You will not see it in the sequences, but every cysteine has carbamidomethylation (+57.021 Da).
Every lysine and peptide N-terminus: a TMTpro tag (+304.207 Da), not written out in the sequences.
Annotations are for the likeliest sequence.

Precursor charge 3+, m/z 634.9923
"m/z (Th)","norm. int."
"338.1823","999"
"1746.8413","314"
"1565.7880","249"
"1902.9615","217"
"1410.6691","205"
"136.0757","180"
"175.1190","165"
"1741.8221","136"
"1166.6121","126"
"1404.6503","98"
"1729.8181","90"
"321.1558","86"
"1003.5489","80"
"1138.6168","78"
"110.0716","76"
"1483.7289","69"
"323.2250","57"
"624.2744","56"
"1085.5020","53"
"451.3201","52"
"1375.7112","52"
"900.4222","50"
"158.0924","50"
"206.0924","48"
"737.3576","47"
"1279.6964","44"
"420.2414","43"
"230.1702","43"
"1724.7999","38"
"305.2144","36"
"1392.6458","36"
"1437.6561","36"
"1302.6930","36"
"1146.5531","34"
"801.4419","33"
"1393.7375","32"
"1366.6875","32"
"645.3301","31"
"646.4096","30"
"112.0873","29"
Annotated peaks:
  175.1190 y1 +R
  338.1823 y2 +Y
  624.2744 y5 +NGD
  737.3576 y6 +I
  900.4222 y7 +Y
  1085.5020 y9 +GQ
  1483.7289 y12 +REL
  420.2414 b1 +D
  1003.5489 b6
  1166.6121 b7 +Y
  1279.6964 b8 +I
  1393.7375 b9 +N
  1565.7880 b11 +GD
  158.0924 y1-NH3
  321.1558 y2-NH3
  801.4419 b4-NH3
  1138.6168 a7
  1902.9615 p
  112.0873 immonium R-NH3
  136.0757 immonium Y
  305.2144 tag ion
Proposed peptide: DRELGQYINGDYR (very high, 99%)
Modified residues: only the fixed ones; Molecular formula: C76[13C]7H128N22[15N]2O27; Calculated monoisotopic mass: 1901.9556 Da; Error: -0.3 ppm; Explained intensity: 65%; Cleavages seen: 8 of 12; Precursor neutral mass: 1901.955 Da

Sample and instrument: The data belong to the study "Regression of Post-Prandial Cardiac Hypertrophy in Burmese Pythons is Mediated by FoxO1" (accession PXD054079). Sample species: Python bivittatus. The study asks how post-prandial cardiac hypertrophy in Burmese pythons regresses during fasting after a meal. Python ventricular tissue from several feeding timepoints (2 pythons per timepoint, 2 preparations per ventricle) was profiled by TMT-based proteomics alongside transcriptomics, and FoxO1 function was tested in cultured cardiomyocytes treated with post-fed python plasma. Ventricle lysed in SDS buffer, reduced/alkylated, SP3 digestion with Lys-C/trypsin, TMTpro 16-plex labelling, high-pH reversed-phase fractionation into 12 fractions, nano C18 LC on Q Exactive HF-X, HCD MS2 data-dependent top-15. Sample details: material: heart ventricle tissue; mixed: pooled feeding timepoints (TMT multiplex). Proteins were subjected to digestion with trypsin. Recorded on Q Exactive HF-X. Note that fragments of known charge are reported as if singly charged.